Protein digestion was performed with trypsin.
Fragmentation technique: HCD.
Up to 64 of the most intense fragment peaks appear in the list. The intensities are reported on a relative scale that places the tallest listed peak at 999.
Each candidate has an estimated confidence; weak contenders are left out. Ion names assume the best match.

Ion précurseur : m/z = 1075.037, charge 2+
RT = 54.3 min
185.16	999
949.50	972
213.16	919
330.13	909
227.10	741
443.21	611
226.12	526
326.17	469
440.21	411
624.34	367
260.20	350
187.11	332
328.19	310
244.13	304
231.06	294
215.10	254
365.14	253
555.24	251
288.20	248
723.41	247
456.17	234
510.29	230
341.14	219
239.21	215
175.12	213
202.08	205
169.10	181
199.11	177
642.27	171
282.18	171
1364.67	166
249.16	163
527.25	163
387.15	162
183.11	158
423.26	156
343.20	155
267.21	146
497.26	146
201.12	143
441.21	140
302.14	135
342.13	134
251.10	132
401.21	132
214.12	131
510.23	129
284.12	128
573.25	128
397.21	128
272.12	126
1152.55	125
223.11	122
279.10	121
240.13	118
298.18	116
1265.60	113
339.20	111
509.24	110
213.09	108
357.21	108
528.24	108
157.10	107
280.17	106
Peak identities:
mz,ion
260.20,y2
423.26,y3
510.29,y4
723.41,y6
949.50,y8
1265.60,y11
1364.67,y12
213.16,b2
328.19,b3
443.21,b4
185.16,a2
226.12,int(VGS-H2O)
244.13,int(VGS)
272.12,int(DVG)
326.17,int(PEV)
330.13,int(VDD)
342.13,int(DPE)
343.20,int(VGSV)
365.14,int(NSY)
387.15,int(DDVG)
440.21,int(PEVN)
527.25,int(PEVNS)
Proposed peptide: LVDDVGSVVNSDPEVNSYLK
Estimated confidence: firm, 99%
Modified residues: none
Formula: C93H149N23O35
Matched intensity: 53%
Bond coverage: 10 of 19
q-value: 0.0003
Observed mass: 2148.059 Da
Order taken from the database: L1-V2, V5-V8, N10-D12, P13-E14, V15-N16, L19-K20